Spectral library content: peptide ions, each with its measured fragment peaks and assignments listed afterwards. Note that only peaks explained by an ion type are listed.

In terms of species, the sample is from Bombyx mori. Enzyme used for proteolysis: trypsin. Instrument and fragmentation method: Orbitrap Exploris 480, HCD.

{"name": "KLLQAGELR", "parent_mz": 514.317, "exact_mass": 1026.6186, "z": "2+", "MZ": [175.119,224.176,242.187,288.203,474.269,545.305,656.341,673.365,786.449,899.533], "rel": [28,8,10,26,13,36,10,44,100,54], "ion": ["y1","b2-18","b2","y2","y4","y5","y6-17","y6","y7","y8"]}
ID confidence: 99%

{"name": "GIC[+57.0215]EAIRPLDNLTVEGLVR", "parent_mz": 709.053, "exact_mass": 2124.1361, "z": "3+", "MZ": [171.113,175.119,361.117,444.293,573.337,672.406,741.429,773.453,797.969,798.472,833.489,898.010,978.024,1000.581,1325.749], "rel": [28,73,24,53,63,66,26,100,27,33,63,63,83,31,22], "ion": ["b2","y1","C[+57.0215]EA internal","y4","y5","y6","y13(2+)","y7","y14(2+)","y14(2+) iso1","y15(2+)","y16(2+)","y17(2+)","y9","y12"]}
ID confidence: 99%